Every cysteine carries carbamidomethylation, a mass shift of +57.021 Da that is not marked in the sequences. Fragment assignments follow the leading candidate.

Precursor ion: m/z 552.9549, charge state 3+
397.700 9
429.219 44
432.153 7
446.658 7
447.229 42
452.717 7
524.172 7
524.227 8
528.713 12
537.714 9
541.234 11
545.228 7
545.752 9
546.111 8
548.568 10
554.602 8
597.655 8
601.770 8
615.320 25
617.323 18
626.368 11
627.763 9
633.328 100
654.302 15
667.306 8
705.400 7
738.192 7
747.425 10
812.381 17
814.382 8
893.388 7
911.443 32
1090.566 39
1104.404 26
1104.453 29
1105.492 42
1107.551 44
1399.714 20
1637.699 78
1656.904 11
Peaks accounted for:
429.22 → y5-H2O
447.23 → y5
615.32 → y7-H2O
633.33 → y7
654.30 → PQEAEV internal
812.38 → b7
911.44 → b8
1399.71 → y14
What it could be:
1. EKPQEAEVISVGTGGR [good, 90%]
Elemental formula: C69H117N21O26; Monoisotopic mass: 1655.8479 Da; Share of listed intensity explained: 38%; Bonds covered: 5 of 15; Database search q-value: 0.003; Source protein: Co-chaperonin GroES (groES, B2UKV7); Location: 34-49; Species: Akkermansia muciniphila; Observed mass: 1655.843 Da; Stretches of unproven order: E1-K2, P3-E7, S10-V11, G12-R16

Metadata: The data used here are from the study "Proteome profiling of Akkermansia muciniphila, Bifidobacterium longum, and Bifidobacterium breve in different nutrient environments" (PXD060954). Organism of origin: Akkermansia muciniphila ATCC BAA-835. The study asks how glycans shape growth and protein expression of Akkermansia muciniphila, Bifidobacterium breve and Bifidobacterium longum in monoculture and pairwise co-culture. Cultures were grown anaerobically for 24 h in BHI base medium alone or with glucose + N-acetylglucosamine, mucin or arabinoxylan, with three biological replicates each, and analysed by label-free proteomics. Experimental condition: strain: ATCC BAA-835; treatment: monoculture; medium: BHI base medium; material: cell pellet; time: 24 h. The digestion used trypsin. Recorded on timsTOF Pro.